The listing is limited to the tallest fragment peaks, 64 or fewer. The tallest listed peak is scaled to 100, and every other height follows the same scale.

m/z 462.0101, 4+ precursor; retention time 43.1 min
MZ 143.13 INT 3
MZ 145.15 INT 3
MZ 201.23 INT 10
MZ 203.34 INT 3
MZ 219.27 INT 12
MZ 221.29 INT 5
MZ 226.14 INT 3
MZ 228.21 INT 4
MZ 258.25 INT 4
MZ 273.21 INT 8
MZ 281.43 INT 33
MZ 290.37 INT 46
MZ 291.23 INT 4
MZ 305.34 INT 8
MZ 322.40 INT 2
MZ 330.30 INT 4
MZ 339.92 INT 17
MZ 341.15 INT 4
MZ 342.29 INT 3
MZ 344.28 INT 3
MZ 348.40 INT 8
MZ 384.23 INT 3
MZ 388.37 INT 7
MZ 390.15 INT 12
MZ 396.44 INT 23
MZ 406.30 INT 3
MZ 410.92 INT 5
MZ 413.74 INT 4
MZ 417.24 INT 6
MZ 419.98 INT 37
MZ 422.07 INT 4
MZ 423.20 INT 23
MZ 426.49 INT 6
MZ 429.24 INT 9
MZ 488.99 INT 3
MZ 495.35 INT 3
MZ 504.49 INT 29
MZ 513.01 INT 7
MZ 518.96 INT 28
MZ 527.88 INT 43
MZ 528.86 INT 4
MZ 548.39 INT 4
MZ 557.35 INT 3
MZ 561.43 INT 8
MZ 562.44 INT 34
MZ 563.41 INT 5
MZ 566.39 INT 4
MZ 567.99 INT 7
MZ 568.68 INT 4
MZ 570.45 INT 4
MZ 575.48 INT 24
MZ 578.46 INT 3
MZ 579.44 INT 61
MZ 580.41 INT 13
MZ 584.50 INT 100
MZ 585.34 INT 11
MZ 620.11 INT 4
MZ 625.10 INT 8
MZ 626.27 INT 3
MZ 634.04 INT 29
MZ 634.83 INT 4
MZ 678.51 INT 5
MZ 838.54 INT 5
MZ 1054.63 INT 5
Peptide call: [Acetyl]-TM[Oxidation]DK[iTRAQ8plex]SELVQK[iTRAQ8plex]
Assignment confidence: 0.99
Modified residues: acetylation on the N-terminus, oxidation on M2, an iTRAQ 8-plex tag on K4 and an iTRAQ 8-plex tag on K10
Elemental formula: C65[13C]14H137N19[15N]2O26S
Error: -3.3 ppm
Cleavages seen: 5 of 9
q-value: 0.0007
Source protein: 14-3-3 protein beta/alpha (Ywhab, P35213)
Protein positions: 2-11
Precursor neutral mass: 1844.011 Da
Order taken from the database: T1-D3, S5-E6, Q9-K10
Ions assigned:
y(2)+ 579.44
y(2)++ 290.37
y(3)+ 678.51
y(3)++ 339.92
y(4)++ 396.44
y(6)++ 504.49
b(3)+ 406.30
b(4)+ 838.54
b(4)++ 419.98
b(6)+ 1054.63
b(6)++ 527.88
b(7)++ 584.50
b(8)++ 634.04
y(2)-H2O+ 561.43
b(2)-H2O+ 273.21
b(7)-H2O++ 575.48
b(8)-H2O++ 625.10
b(6)-H2O++ or y(8)+++ 518.96
y(2)+ iso1 580.41

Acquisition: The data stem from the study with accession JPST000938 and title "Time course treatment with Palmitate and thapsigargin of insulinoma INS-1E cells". Sample from Rattus rattus. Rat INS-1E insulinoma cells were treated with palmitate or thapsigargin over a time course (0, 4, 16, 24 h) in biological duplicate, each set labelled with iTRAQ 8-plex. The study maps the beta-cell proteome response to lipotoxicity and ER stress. Digestion: trypsin. Setup: LTQ Orbitrap Velos, CID. Low-resolution MS/MS; allow 0.5 m/z on fragment masses.